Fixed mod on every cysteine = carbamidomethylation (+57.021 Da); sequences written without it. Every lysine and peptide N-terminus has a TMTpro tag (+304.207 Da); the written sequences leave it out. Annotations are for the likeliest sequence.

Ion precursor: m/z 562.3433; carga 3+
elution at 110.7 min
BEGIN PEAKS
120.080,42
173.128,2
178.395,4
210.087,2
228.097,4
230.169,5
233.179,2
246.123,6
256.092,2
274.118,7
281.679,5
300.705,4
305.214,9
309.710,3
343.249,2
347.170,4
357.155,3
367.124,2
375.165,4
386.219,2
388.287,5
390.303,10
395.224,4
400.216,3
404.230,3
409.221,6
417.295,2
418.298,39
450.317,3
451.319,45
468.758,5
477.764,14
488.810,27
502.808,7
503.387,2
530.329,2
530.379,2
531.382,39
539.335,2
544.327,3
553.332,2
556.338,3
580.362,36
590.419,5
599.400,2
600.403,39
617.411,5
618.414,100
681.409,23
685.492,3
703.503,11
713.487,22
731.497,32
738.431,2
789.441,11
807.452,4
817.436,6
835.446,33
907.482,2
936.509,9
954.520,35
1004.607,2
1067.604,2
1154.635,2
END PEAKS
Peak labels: {"451.319": "y1", "580.362": "y2", "681.409": "y3", "738.431": "y4", "807.452": "y5", "404.230": "y5^2+", "954.520": "y6", "477.764": "y6^2+", "1067.604": "y7", "1154.635": "y8", "418.298": "b1", "531.382": "b2", "618.414": "b3", "731.497": "b4", "1004.607": "b7", "281.679": "y2-18^2+", "789.441": "y5-18", "395.224": "y5-18^2+", "936.509": "y6-18", "468.758": "y6-18^2+", "600.403": "b3-18", "713.487": "b4-18", "390.303": "a1", "503.387": "a2", "590.419": "a3", "703.503": "a4", "556.338": "precursor-18^3+", "210.087": "int(S(-h2o)GT-18)", "228.097": "int(S(-h2o)GT)", "274.118": "int(FS(-h2o)G)", "375.165": "int(FS(-h2o)GT)", "120.080": "immonium F", "305.214": "whole tag"}
Assignment: IISIFS(-h2o)GTEK (prob. 90%)
Formula: C66[13C]14H131N13[15N]4O21; Theoretical neutral mass: 1684.0057 Da; Mass error: +1.4 ppm; Explained intensity: 79%; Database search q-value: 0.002; Protein: Serine/threonine-protein kinase PAK 2 (PAK2, Q13177); Observed mass: 1684.008 Da; Stretches of unproven order: none

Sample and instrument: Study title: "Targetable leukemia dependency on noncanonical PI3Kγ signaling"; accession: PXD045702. The origin of the sample is Homo sapiens. The study examines the dependency of acute leukemia cells on noncanonical PI3Kγ signaling, including PAK1 as a substrate, and the effects of the PI3Kγ inhibitor eganelisib. These runs are two injections of one TMTpro-18plex multiplexed phosphopeptide-enriched sample, so the conditions are mixed within each run. The sample: extract: phosphopeptide enrichment (Fe-NTA). Protease used: trypsin. The fragmentation method was HCD, and the measurements were made on Orbitrap Fusion Lumos.